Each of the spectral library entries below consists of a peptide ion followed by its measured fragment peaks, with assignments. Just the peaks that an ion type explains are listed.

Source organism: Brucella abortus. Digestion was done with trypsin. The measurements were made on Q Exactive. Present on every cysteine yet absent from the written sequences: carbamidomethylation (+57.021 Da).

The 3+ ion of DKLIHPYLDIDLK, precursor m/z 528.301
129.102 1000 <y1-H2O+>;
136.076 130 <imm. Y>;
147.113 506 <y1+>;
226.119 206 <b2-H2O+>;
242.186 46 <y2-H2O+>;
244.130 60 <b2+>;
260.197 566 <y2+>;
339.205 137 <b3-H2O+>;
344.145 53 <int DID>;
357.214 60 <b3+>;
364.235 140 <int LIH>;
375.223 40 <y3+>;
457.229 142 <int LDID>;
488.309 76 <y4+>;
488.772 59 <y8++>;
489.234 187 <int PYLD>;
548.295 157 <b9++>;
579.359 124 <a5+>;
603.333 145 <y5+>;
607.355 282 <b5+>;
716.418 227 <y6+>;
717.344 173 <int PYLDID>;
879.476 167 <y7+>;
959.519 200 <y8-NH3+>;
976.533 316 <y8+>;
1095.578 122 <b9+>
How sure: firm, 99%

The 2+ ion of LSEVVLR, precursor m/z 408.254
158.093 54 <y1-NH3+>;
173.129 231 <a2+>;
175.120 265 <y1+>;
201.124 219 <b2+>;
271.178 71 <y2-NH3+>;
288.202 57 <y2+>;
387.272 302 <y3+>;
415.217 59 <int SEVV>;
486.342 401 <y4+>;
597.376 87 <y5-H2O+>;
615.385 569 <y5+>;
702.415 1000 <y6+>
How sure: firm, 99%